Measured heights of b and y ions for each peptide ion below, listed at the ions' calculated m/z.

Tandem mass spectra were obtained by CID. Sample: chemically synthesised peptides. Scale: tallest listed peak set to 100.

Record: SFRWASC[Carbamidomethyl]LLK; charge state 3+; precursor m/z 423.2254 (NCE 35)
130.60 (8) y2^2
147.11 (7) y1
187.14 (1) y3^2
196.11 (1) b3^2
235.11 (14) b2
260.20 (7) y2
267.16 (5) y4^2
289.15 (9) b4^2
310.68 (59) y5^2
324.67 (31) b5^2
346.19 (5) y6^2
368.18 (12) b6^2
373.28 (17) y3
391.21 (7) b3
439.23 (8) y7^2
448.20 (6) b7^2
504.74 (10) b8^2
517.28 (100) y8^2
533.31 (30) y4
561.28 (7) b9^2
577.29 (7) b4
590.82 (21) y9^2
620.34 (75) y5
648.33 (13) b5
691.38 (8) y6
735.36 (3) b6
877.46 (1) y7
1008.47 (2) b8

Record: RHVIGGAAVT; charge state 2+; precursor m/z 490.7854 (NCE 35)
219.13 (3) y2
346.20 (4) b7^2
361.21 (2) y4
381.72 (38) b8^2
393.24 (3) b3
412.73 (2) y9^2
418.23 (3) y5
431.26 (100) b9^2
475.25 (4) y6
506.32 (5) b4
588.34 (2) y7
691.40 (3) b7
762.44 (24) b8
861.51 (4) b9

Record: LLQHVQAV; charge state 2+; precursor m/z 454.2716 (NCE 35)
189.12 (49) y2
227.18 (26) b2
317.18 (10) y3
341.19 (3) y6^2
355.23 (5) b3
360.21 (17) b6^2
395.73 (90) b7^2
397.73 (4) y7^2
416.25 (5) y4
492.29 (7) b4
553.31 (8) y5
591.36 (23) b5
681.37 (52) y6
719.42 (100) b6
790.46 (54) b7
794.45 (4) y7

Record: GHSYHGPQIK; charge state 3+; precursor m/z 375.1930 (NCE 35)
130.60 (11) y2^2
147.11 (11) y1
195.09 (32) b2
223.10 (2) b4^2
243.16 (9) y4^2
260.20 (11) y2
271.67 (25) y5^2
282.12 (11) b3
291.62 (57) b5^2
320.14 (25) b6^2
340.20 (20) y6^2
388.26 (9) y3
421.73 (9) y7^2
432.69 (48) b8^2
445.18 (5) b4
465.25 (100) y8^2
485.31 (27) y4
489.23 (43) b9^2
533.78 (2) y9^2
542.33 (61) y5
582.24 (7) b5

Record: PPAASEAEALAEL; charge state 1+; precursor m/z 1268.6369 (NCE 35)
424.22 (4) b5
553.26 (11) b6
624.30 (17) b7
753.34 (37) b8
824.38 (40) b9
932.46 (1) y9
937.46 (76) b10
1003.49 (1) y10
1008.50 (54) b11
1137.54 (100) b12
1171.58 (2) y12

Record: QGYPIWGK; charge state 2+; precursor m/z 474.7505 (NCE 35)
147.11 (2) y1
186.09 (4) b2
204.13 (27) y2
300.68 (81) y5^2
349.15 (22) b3
382.21 (11) y6^2
390.21 (80) y3
446.20 (12) b4
503.30 (27) y4
559.29 (3) b5
600.35 (100) y5
745.37 (4) b6
763.41 (11) y6
802.39 (1) b7
820.44 (5) y7

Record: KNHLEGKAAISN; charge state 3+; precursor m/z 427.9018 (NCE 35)
133.06 (36) y1
220.09 (33) y2
243.15 (9) b2
247.15 (6) b4^2
311.67 (24) b5^2
340.18 (15) b6^2
380.20 (30) b3
395.21 (24) y8^2
404.21 (27) y4
439.75 (6) b8^2
451.75 (12) y9^2
475.25 (24) y5
493.29 (18) b4
520.28 (21) y10^2
531.81 (70) b10^2
575.32 (100) b11^2
577.30 (30) y11^2
622.33 (12) b5
660.37 (24) y7
789.41 (9) y8

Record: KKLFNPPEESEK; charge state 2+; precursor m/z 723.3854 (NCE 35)
257.20 (4) b2
363.19 (7) y3
370.28 (4) b3
492.23 (8) y4
517.35 (8) b4
585.81 (1) b10^2
621.27 (2) y5
631.39 (33) b5
650.33 (7) b11^2
659.34 (62) y11^2
728.45 (1) b6
815.38 (100) y7
929.42 (26) y8
954.54 (9) b8
1076.49 (27) y9
1083.58 (11) b9
1170.62 (3) b10
1189.57 (33) y10
1299.66 (10) b11
1317.67 (6) y11

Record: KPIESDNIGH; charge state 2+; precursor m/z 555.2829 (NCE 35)
213.10 (47) y2
226.15 (10) b2
321.65 (22) y6^2
326.18 (6) y3
335.67 (3) b6^2
339.24 (7) b3
392.70 (2) b7^2
440.23 (32) y4
442.71 (4) y8^2
449.24 (18) b8^2
468.28 (19) b4
477.75 (22) b9^2
491.24 (99) y9^2
555.31 (2) b5
642.28 (39) y6
670.34 (41) b6
771.33 (33) y7
784.38 (16) b7
884.41 (65) y8
897.47 (44) b8
954.49 (100) b9
981.46 (79) y9

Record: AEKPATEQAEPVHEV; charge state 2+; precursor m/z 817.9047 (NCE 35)
329.18 (2) b3
384.19 (17) y3
426.23 (1) b4
463.73 (2) b9^2
483.26 (2) y4
497.27 (5) b5
580.31 (59) y5
598.32 (5) b6
626.31 (2) b12^2
653.82 (10) y12^2
694.84 (46) b13^2
709.35 (20) y6
717.86 (48) y13^2
727.36 (15) b7
759.37 (71) b14^2
780.39 (10) y7
782.39 (3) y14^2
855.42 (14) b8
908.45 (9) y8
926.46 (9) b9
1037.49 (16) y9
1055.50 (65) b10
1138.54 (11) y10
1209.57 (5) y11
1251.62 (26) b12
1306.63 (100) y12
1388.68 (2) b13